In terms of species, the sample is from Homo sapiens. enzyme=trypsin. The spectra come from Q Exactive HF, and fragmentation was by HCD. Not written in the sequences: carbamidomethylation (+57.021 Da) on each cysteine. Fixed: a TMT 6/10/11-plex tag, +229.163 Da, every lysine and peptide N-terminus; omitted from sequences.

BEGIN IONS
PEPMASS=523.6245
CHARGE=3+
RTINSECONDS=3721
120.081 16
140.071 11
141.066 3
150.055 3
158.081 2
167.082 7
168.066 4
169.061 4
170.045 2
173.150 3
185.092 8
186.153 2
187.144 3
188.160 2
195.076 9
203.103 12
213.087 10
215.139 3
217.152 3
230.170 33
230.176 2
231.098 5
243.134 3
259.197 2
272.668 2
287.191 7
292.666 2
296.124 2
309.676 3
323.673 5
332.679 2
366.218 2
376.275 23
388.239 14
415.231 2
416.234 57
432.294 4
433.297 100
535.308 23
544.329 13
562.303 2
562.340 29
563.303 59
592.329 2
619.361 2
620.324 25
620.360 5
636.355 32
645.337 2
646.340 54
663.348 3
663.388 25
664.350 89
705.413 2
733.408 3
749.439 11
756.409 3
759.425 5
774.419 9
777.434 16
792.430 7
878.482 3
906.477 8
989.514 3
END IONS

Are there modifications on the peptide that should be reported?
Nope.

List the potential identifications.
{"GEFTIETEGK": 0.99}

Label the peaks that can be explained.
- imm(F), 120.081
- int(TI-CO), 187.144
- int(ET-CO), 203.103
- int(ET-H2O), 213.087
- int(TI), 215.139
- y2^2, 217.152
- whole tag, 230.170
- int(ET), 231.098
- int(IE), 243.134
- a1, 259.197
- y3-H2O^2, 272.668
- b1, 287.191
- y1, 376.275
- a2, 388.239
- b2, 416.234
- y2, 433.297
- a3, 535.308
- y3-H2O, 544.329
- y3, 562.340
- b3, 563.303
- a4, 636.355
- b4-H2O, 646.340
- y4, 663.388
- b4, 664.350
- a5, 749.439
- b5-H2O, 759.425
- y5-H2O, 774.419
- b5, 777.434
- y5, 792.430
- a6, 878.482
- b6, 906.477
- b7-H2O, 989.514

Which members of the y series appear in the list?
y1, y2, y3, y4 and y5.

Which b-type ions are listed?
b1, b2, b3, b4, b5 and b6.

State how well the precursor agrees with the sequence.
Against the calculated m/z of 523.6239, the error is +1.1 ppm.